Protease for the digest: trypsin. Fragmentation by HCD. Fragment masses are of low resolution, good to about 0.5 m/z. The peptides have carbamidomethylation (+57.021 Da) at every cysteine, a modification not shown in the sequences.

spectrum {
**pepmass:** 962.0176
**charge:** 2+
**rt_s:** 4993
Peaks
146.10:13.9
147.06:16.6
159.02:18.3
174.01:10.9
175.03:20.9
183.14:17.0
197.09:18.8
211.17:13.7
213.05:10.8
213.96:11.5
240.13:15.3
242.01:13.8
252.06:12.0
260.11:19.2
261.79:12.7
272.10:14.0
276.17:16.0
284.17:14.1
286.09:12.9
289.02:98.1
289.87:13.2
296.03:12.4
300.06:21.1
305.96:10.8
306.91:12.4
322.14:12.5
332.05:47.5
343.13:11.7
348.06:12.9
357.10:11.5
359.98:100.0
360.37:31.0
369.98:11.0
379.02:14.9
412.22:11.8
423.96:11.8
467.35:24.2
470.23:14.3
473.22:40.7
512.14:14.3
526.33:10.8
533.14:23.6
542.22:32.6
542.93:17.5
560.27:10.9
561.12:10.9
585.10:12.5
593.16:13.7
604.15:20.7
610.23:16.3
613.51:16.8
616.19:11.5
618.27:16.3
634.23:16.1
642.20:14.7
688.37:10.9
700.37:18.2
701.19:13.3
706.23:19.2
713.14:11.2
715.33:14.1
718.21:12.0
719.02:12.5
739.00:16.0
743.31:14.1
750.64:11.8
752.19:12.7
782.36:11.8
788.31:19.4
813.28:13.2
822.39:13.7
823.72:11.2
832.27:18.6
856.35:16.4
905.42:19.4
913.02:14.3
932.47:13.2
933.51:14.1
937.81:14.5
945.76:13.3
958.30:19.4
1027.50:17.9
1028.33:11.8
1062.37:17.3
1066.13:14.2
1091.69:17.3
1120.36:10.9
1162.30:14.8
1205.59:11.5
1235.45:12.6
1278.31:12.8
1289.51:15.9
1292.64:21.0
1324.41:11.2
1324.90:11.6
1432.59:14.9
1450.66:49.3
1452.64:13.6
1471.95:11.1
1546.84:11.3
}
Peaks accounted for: 147.06 -> y1 | 715.33 -> y6 | 933.51 -> y8 | 1091.69 -> y10 | 1205.59 -> y11 | 1292.64 -> y12 | 1450.66 -> y14 | 782.36 -> y15++ | 174.01 -> b1 | 289.02 -> b2 | 359.98 -> b3 | 473.22 -> b4 | 560.27 -> b5 | 718.21 -> b7 | 832.27 -> b8 | 1546.84 -> y15-NH3 | 542.22 -> b5-H2O | 700.37 -> b7-H2O | 1120.36 -> b11-NH3 | 146.10 -> a1 | 332.05 -> a3
Best match: (+42.01)-MDALSASNGTFALTLLKK
Conf.: secure
Mods: acetylation on the N-terminus
Molecular formula: C85H143N21O27S
Precursor error: +1.2 ppm
Intensity explained: 33%
Cleavages seen: 11 of 17
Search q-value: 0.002
Precursor neutral mass: 1922.021 Da